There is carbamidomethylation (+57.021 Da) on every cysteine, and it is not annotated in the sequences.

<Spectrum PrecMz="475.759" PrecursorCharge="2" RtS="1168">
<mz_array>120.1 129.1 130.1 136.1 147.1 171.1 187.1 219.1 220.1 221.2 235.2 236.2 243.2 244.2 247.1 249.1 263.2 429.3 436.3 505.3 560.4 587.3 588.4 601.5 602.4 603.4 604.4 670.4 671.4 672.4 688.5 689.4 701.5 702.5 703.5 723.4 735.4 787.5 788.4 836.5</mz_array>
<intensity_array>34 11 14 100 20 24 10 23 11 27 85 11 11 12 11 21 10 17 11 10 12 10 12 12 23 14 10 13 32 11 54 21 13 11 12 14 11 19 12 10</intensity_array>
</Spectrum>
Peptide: YVQNWIK
Estimated confidence: 99%
Calculated mass: 949.5022 Da
Protein match: Methionine--tRNA ligase (metG, A9A2E8)
Residues: 215-221
Taxon: Nitrosopumilus maritimus
Observed mass: 949.503 Da
Order taken from the database: W5-I6
Interpreted peaks:
y1-H2O	129.1
y1-NH3	130.1
y1	147.1
a2	235.2
y2-NH3	243.2
b2	263.2
y3-NH3	429.3
b4	505.3
y4	560.4
y5-NH3	671.4
y5-NH3 isotope	672.4
y5	688.5
y5 isotope	689.4
y6	787.5
y6 isotope	788.4

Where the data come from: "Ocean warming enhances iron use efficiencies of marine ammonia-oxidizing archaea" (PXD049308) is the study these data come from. The sample was prepared from Nitrosopumilus maritimus SCM1. Sample details: strain: SCM1; material: whole cells; medium: trace metal clean medium with 1 mM ammonia. Protease for the digest: trypsin. The data come from Orbitrap Fusion. The fragment scans are low resolution (about ±0.5 m/z).